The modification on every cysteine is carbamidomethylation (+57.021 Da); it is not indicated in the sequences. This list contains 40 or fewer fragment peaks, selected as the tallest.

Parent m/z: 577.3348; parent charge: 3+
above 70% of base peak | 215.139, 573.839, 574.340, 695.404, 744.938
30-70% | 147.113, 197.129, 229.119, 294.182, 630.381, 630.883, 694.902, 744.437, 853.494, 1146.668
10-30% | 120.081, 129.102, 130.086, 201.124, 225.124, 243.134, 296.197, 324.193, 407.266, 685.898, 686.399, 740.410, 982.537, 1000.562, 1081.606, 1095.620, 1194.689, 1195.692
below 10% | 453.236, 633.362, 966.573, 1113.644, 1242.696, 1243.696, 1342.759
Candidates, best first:
1) ELVELPLRFPEIFK | 99%
Modified residues: none | Monoisotopic mass: 1728.9814 Da | Cleavages seen: 9 of 13 | Precursor neutral mass: 1728.983 Da | Residues the ladder does not order: E1-L2, P6-F9
Fragment matches:
- y11++ 13C, 695.404
- y9++ 13C, 574.340
- y9++, 573.839
- a2, 215.139
- y12++ 13C, 744.938
- y11++, 694.902
- y10++ 13C, 630.883
- y10++, 630.381
- y2, 294.182
- internal-VE, 229.119
- y12++, 744.437
- y9, 1146.668
- y1, 147.113
- immonium F, 120.081
- internal-PLRFPE, 740.410
- b3-H2O, 324.193
- y11-H2O++ 13C, 686.399
- b2, 243.134
- y1-H2O, 129.102
- y1-NH3, 130.086
- internal-VE-CO, 201.124
- y11-H2O++, 685.898
- b2-H2O, 225.124
- b10 13C, 1195.692
- b10, 1194.689
- y3, 407.266
- b4-H2O, 453.236
- y5, 633.362

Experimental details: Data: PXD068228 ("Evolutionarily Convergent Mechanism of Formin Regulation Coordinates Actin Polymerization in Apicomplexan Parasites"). Organism of origin: Toxoplasma gondii ME49. Digest: trypsin. Data acquired on Orbitrap Eclipse.